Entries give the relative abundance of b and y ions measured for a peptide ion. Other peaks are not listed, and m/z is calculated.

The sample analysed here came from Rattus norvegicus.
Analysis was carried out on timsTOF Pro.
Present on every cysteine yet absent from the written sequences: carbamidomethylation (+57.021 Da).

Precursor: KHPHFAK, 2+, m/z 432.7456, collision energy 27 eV
266.161 49 "b(2)"
365.218 46 "y(3)"
500.273 39 "b(4)"
502.277 30 "y(4)"
599.330 100 "y(5)"
718.378 39 "b(6)"
736.389 32 "y(6)"

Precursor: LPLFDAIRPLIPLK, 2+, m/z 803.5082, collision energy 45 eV
260.197 44 "y(2)"
324.228 33 "b(3)"
357.250 100 "y(3)"
471.297 29 "b(4)"
583.418 36 "y(5)"
680.471 33 "y(6)"
770.445 7 "b(7)"
836.572 38 "y(7)"
926.546 44 "b(8)"
949.656 17 "y(8)"
1020.693 29 "y(9)"
1135.720 34 "y(10)"
1136.683 14 "b(10)"
1249.767 43 "b(11)"
1282.788 31 "y(11)"
1395.872 16 "y(12)"

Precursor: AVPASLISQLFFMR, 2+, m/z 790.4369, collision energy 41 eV
306.159 71 "y(2)"
453.228 62 "y(3)"
713.380 99 "y(5)"
841.439 45 "y(6)"
928.471 71 "y(7)"
1041.555 100 "y(8)"
1241.671 74 "y(10)"
1409.761 71 "y(12)"

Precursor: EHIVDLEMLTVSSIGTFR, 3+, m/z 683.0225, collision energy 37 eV
380.193 27 "b(3)"
423.235 32 "y(3)"
479.261 6 "b(4)"
480.257 49 "y(4)"
591.297 58 "b(10)++"
593.341 32 "y(5)"
594.288 27 "b(5)"
680.373 45 "y(6)"
684.347 35 "b(12)++"
707.372 55 "b(6)"
767.405 100 "y(7)"
784.405 13 "b(14)++"
836.415 62 "b(7)"
866.473 35 "y(8)"
967.455 13 "b(8)"
967.521 50 "y(9)"
1080.539 66 "b(9)"
1080.605 20 "y(10)"
1181.587 41 "b(10)"

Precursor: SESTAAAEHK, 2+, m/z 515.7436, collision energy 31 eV
284.172 42 "y(2)"
304.114 26 "b(3)"
413.214 54 "y(3)"
484.251 37 "y(4)"
555.289 39 "y(5)"
626.326 63 "y(6)"
727.373 22 "y(7)"
747.316 23 "b(8)"
814.405 100 "y(8)"
884.374 38 "b(9)"
943.448 31 "y(9)"

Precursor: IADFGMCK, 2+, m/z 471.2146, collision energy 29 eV
307.143 5 "y(2)"
438.184 21 "y(3)"
495.205 21 "y(4)"
642.274 26 "y(5)"
757.301 52 "y(6)"
828.338 100 "y(7)"

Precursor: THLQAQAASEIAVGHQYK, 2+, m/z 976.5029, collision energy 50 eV
239.114 58 "b(2)"
352.198 66 "b(3)"
438.235 37 "y(3)"
480.257 94 "b(4)"
551.294 55 "b(5)"
575.294 63 "y(4)"
632.315 72 "y(5)"
679.352 68 "b(6)"
731.383 99 "y(6)"
802.421 58 "y(7)"
821.426 24 "b(8)"
908.458 100 "b(9)"
915.505 26 "y(8)"
1037.501 50 "b(10)"
1131.579 60 "y(10)"
1150.585 61 "b(11)"
1202.616 61 "y(11)"
1273.654 68 "y(12)"
1320.691 13 "b(13)"
1401.712 49 "y(13)"
1472.749 11 "y(14)"
1514.771 29 "b(15)"
1600.808 32 "y(15)"

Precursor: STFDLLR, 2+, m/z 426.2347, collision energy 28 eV
401.287 100 "y(3)"
451.182 86 "b(4)"
516.314 74 "y(4)"
663.382 75 "y(5)"
764.430 40 "y(6)"

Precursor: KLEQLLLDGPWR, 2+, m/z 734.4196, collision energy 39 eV
371.229 73 "b(3)"
499.287 51 "b(4)"
515.273 100 "y(4)"
612.372 85 "b(5)"
630.299 74 "y(5)"
725.456 46 "b(6)"
743.383 45 "y(6)"
838.540 35 "b(7)"
856.468 94 "y(7)"
953.567 74 "b(8)"
969.552 56 "y(8)"
1097.610 12 "y(9)"
1226.653 62 "y(10)"
1339.737 51 "y(11)"

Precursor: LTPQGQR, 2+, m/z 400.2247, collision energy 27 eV
215.139 9 "b(2)"
303.178 7 "y(2)"
360.199 15 "y(3)"
488.258 24 "y(4)"
585.310 100 "y(5)"
686.358 11 "y(6)"

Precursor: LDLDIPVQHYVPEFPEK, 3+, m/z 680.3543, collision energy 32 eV
229.118 32 "b(2)"
342.202 28 "b(3)"
373.208 44 "y(3)"
457.229 33 "b(4)"
520.277 57 "y(4)"
570.313 78 "b(5)"
573.285 37 "y(9)++"
597.811 44 "b(10)++"
647.346 44 "b(11)++"
735.375 57 "y(12)++"
746.372 66 "y(6)"
791.917 47 "y(13)++"
833.927 38 "b(14)++"
845.440 17 "y(7)"
849.430 100 "y(14)++"
894.493 36 "b(8)"
905.972 46 "y(15)++"
963.486 51 "y(16)++"
1008.504 14 "y(8)"
1031.552 26 "b(9)"
1145.563 29 "y(9)"
1293.684 24 "b(11)"

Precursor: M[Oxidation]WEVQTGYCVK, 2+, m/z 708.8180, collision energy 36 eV
246.181 94 "y(2)"
463.165 73 "b(3)"
562.233 100 "b(4)"
569.275 64 "y(4)"
626.297 91 "y(5)"
690.292 65 "b(5)"
727.344 44 "y(6)"
848.361 32 "b(7)"
855.403 93 "y(7)"
954.471 17 "y(8)"
1083.514 45 "y(9)"
1270.523 34 "b(10)"

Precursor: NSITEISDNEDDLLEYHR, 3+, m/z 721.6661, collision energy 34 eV
604.284 48 "y(4)"
717.368 47 "y(5)"
753.329 83 "y(12)++"
809.871 57 "y(13)++"
830.452 31 "y(6)"
924.916 100 "y(15)++"
945.479 67 "y(7)"
981.458 81 "y(16)++"